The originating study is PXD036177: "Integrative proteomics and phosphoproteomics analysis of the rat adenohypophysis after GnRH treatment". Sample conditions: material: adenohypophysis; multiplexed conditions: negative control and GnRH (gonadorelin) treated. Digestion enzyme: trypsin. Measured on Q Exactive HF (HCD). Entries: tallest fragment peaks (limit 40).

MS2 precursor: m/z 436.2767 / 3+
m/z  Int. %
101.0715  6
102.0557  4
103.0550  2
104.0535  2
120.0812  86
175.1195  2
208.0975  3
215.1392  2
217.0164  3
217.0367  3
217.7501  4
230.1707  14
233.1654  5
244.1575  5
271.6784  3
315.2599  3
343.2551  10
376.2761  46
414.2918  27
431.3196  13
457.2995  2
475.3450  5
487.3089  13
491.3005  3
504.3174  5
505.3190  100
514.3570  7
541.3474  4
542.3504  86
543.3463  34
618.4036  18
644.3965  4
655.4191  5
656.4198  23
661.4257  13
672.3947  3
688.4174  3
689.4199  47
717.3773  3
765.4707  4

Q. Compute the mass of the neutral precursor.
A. 1305.808 Da, found by subtracting 1.00728 from the m/z and multiplying the difference by 3.

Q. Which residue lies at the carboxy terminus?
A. Lysine, K.

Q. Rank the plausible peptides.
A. [TMT6plex]-LAQFIEK[TMT6plex]
Estimated probability: 0.99

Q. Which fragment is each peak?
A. y1 = 376.2761, y2 = 505.3190, y3 = 618.4036, y4 = 765.4707, b1 = 343.2551, b2 = 414.2918, b3 = 542.3504, b4 = 689.4199, y2-H2O = 487.3089, y2-H2O²⁺ = 244.1575, b4-NH3 = 672.3947, a1 = 315.2599, a3 = 514.3570, a4 = 661.4257, imm. Q = 101.0715, imm. E = 102.0557, imm. F = 120.0812, cleaved tag = 230.1707

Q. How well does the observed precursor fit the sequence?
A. Against the calculated m/z of 436.2760, the error is +1.6 ppm.

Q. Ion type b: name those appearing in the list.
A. b1, b2, b3 and b4.

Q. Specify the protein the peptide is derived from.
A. 4a-hydroxytetrahydrobiopterin dehydratase (rCG_24178, A6KAP8), residues 92 to 98; number of other genes with the same peptide: 1.